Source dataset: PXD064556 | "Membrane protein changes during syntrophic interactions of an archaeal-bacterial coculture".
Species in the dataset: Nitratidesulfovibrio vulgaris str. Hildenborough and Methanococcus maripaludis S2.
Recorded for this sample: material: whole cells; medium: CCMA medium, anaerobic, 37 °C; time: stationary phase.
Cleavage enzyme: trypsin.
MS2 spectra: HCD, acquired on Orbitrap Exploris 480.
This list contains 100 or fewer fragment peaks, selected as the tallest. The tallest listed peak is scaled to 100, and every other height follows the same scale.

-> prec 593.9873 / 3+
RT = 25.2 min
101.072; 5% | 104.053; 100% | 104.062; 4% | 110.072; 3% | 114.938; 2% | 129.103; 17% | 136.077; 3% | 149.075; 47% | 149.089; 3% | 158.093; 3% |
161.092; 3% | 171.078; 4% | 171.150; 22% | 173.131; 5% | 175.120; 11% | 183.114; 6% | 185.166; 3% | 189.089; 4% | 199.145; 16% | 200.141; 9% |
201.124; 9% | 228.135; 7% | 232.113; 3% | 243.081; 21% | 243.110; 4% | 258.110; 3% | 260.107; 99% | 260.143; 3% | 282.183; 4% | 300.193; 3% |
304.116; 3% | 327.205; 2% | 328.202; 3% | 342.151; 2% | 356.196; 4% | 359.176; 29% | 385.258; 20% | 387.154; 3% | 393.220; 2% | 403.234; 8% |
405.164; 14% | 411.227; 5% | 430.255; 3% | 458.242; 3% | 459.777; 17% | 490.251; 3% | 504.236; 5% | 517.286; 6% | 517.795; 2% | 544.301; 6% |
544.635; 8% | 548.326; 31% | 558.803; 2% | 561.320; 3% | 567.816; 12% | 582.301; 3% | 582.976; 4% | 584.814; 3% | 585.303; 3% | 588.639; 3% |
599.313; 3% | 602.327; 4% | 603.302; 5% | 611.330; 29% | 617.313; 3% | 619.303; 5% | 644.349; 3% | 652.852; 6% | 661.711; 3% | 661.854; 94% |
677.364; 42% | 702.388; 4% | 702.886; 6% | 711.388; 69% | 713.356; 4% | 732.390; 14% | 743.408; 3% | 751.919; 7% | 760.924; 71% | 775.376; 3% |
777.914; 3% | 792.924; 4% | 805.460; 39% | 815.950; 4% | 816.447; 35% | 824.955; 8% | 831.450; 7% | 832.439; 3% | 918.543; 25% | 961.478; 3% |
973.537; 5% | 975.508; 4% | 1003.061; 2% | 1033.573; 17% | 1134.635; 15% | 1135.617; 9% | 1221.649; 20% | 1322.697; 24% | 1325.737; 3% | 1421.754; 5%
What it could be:
1. MQVVTSTDIKEYPLR (prob. 0.99)
Modified residues: none
Formula: C78H130N20O25S
Matched intensity: 79%
Bond coverage: 13 of 14
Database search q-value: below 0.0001
Organism: Nitratidesulfovibrio vulgaris
Residues the ladder does not order: P13-L14
Annotation: 175.120 = y1 | 385.258 = y3 | 548.326 = y4 | 677.364 = y5 | 805.460 = y6 | 403.234 = y6(2+) | 918.543 = y7 | 459.777 = y7(2+) | 1033.573 = y8 | 517.286 = y8(2+) | 567.816 = y9(2+) | 1221.649 = y10 | 611.330 = y10(2+) | 1322.697 = y11 | 661.854 = y11(2+) | 711.388 = y12(2+) | 760.924 = y13(2+) | 824.955 = y14(2+) | 260.107 = b2 | 359.176 = b3 | 458.242 = b4 | 158.093 = y1-NH3 | 558.803 = y9-H2O(2+) | 602.327 = y10-H2O(2+) | 652.852 = y11-H2O(2+) | 702.388 = y12-H2O(2+) | 751.919 = y13-H2O(2+) | 815.950 = y14-H2O(2+) | 816.447 = y14-NH3(2+) | 243.081 = b2-NH3 | 342.151 = b3-NH3 | 232.113 = a2 | 161.092 = internal-TS-CO | 171.078 = internal-TS-H2O | 171.150 = internal-VV-CO | 173.131 = internal-VT-CO | 183.114 = internal-VT-H2O | 189.089 = internal-TS | 199.145 = internal-VV | 200.141 = internal-QV-CO | 201.124 = internal-VT | 228.135 = internal-QV | 282.183 = internal-VVT-H2O | 300.193 = internal-VVT | 304.116 = internal-STD | 327.205 = internal-QVV | 405.164 = internal-TSTD | 101.072 = Q immonium | 104.053 = M immonium | 136.077 = Y immonium | 702.886 = y12-H2O(2+) M+1